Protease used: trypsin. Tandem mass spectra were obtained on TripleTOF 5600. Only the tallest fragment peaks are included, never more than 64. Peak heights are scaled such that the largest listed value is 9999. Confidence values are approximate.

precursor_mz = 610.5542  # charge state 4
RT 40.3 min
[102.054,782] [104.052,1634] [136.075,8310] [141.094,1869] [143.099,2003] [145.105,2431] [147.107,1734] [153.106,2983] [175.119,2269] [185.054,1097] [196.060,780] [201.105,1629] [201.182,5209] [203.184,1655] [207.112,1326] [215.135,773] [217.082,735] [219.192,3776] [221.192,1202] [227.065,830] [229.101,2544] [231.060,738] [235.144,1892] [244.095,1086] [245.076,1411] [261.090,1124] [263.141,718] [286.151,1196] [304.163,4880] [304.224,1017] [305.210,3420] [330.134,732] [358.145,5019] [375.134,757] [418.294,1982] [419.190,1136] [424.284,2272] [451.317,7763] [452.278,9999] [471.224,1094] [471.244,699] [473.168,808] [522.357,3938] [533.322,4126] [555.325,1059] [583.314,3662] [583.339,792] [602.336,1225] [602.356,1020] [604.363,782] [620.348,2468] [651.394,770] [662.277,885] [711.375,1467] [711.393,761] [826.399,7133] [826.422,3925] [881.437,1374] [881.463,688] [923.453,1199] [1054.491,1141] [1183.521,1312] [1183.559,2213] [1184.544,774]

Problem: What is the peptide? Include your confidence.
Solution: (itraq8)-FMQDPMEIYVDDEAK(itraq8) (confidence 0.99)

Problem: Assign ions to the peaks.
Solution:
ion	m/z
immonium E	102.054
immonium M	104.052
immonium Y	136.075
whole tag	305.210
internal MQD	375.134
a1	424.284
y1	451.317
b1	452.278
internal PMEI	471.224
internal DPME	473.168
y2	522.357
a2	555.325
b2	583.314
y3	651.394
b3	711.375
b4	826.399
y5	881.463
b5	923.453
b6	1054.491
b7	1183.521

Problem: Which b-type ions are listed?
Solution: b1, b2, b3, b4, b5, b6 and b7.